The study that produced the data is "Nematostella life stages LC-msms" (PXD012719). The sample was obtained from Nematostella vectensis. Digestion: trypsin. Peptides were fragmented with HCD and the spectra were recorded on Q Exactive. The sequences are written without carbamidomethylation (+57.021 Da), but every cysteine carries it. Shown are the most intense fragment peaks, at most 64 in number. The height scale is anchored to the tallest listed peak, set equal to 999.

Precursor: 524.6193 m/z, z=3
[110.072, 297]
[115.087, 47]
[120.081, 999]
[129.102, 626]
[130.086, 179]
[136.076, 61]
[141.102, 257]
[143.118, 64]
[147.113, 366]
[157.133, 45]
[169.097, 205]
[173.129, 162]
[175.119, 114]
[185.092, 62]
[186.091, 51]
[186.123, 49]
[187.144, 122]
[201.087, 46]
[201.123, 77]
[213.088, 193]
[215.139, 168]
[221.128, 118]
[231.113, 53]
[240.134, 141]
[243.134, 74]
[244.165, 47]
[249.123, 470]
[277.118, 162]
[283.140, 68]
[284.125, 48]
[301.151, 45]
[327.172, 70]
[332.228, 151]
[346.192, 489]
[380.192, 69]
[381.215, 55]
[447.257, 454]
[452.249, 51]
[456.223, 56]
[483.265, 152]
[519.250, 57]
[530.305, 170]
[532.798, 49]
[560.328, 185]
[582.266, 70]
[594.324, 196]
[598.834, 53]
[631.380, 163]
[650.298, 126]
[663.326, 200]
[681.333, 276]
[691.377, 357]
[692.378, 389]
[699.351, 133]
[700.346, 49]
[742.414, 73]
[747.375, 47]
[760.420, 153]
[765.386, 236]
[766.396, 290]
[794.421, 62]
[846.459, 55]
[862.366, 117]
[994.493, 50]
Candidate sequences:
- EFVHSVIEALN(+0.98)GKK (secure)
Modifications: deamidation on N11
Formula: C71H114N18O22
Precursor mass error: +0.4 ppm
Explained intensity: 50%
Bond coverage: 9 of 13
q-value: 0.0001
Order not fixed by the main ion series: E1-F2, S5-V6, A9-L10, G12-K13
What each peak is:
[110.072, 297] Imm-H
[115.087, 47] ?
[120.081, 999] Imm-F
[129.102, 626] y1-H2O
[130.086, 179] y1-NH3
[136.076, 61] ?
[141.102, 257] ?
[143.118, 64] ?
[147.113, 366] y1
[157.133, 45] ?
[169.097, 205] ?
[173.129, 162] ?
[175.119, 114] ?
[185.092, 62] ?
[186.091, 51] ?
[186.123, 49] internal GK
[187.144, 122] ?
[201.087, 46] internal EA
[201.123, 77] ?
[213.088, 193] ?
[215.139, 168] internal IE-CO
[221.128, 118] ?
[231.113, 53] ?
[240.134, 141] ?
[243.134, 74] internal IE
[244.165, 47] ?
[249.123, 470] a2
[277.118, 162] b2
[283.140, 68] ?
[284.125, 48] ?
[301.151, 45] internal N(+0.98)GK
[327.172, 70] ?
[332.228, 151] y3
[346.192, 489] ?
[380.192, 69] ?
[381.215, 55] ?
[447.257, 454] y4
[452.249, 51] ?
[456.223, 56] ?
[483.265, 152] ?
[519.250, 57] ?
[530.305, 170] y10²⁺
[532.798, 49] ?
[560.328, 185] ?
[582.266, 70] b5-H2O
[594.324, 196] ?
[598.834, 53] y11²⁺
[631.380, 163] y6
[650.298, 126] ?
[663.326, 200] ?
[681.333, 276] b6-H2O
[691.377, 357] ?
[692.378, 389] ?
[699.351, 133] b6
[700.346, 49] ?
[742.414, 73] y7-H2O
[747.375, 47] ?
[760.420, 153] y7
[765.386, 236] ?
[766.396, 290] ?
[794.421, 62] b7-H2O
[846.459, 55] ?
[862.366, 117] ?
[994.493, 50] b9-H2O